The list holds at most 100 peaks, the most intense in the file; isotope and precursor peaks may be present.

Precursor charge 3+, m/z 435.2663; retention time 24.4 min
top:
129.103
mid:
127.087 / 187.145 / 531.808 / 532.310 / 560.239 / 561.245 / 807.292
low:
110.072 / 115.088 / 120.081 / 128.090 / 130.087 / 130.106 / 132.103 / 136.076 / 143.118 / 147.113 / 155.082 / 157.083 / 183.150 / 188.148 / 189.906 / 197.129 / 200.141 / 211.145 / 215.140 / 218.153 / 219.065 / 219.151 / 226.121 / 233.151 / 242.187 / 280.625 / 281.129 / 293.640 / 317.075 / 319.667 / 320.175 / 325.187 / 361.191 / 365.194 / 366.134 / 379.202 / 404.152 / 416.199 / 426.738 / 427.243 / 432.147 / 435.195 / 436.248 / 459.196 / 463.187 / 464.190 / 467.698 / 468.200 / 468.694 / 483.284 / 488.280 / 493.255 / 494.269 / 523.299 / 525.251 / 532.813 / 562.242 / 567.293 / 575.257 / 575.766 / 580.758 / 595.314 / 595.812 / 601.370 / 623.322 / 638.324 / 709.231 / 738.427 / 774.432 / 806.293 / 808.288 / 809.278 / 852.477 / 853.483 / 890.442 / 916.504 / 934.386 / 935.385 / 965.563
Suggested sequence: LKPLNHLQAAAK
Chance of being right: 99%
Modified residues: none
Precursor mass error: -0.1 ppm
Organism: Saccharomyces cerevisiae
Neutral mass: 1302.777 Da
Peptide ends: one end was not made by the enzyme
Order taken from the database: L1-K2, Q8-A10
Matched peaks:
m/z 129.103: y1-18
m/z 531.808: y10(2+)
m/z 532.310: y10(2+) iso1
m/z 147.113: y1
m/z 130.106: y1-18 iso1
m/z 852.477: y8
m/z 130.087: y1-17
m/z 426.738: y8(2+)
m/z 523.299: y10-17(2+)
m/z 218.153: y2
m/z 110.072: H immonium
m/z 738.427: y7
m/z 601.370: y6
m/z 483.284: y9(2+)
m/z 488.280: y5
m/z 242.187: b2
m/z 532.813: y10(2+) iso2
m/z 427.243: y8(2+) iso1
m/z 965.563: y9
m/z 853.483: y8 iso1
m/z 200.141: y2-18

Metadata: Sample: Saccharomyces cerevisiae. Sample details: material: mitochondria; method: Orbitrap Exploris 480, DDA positive mode. Enzymatic digestion was performed using trypsin.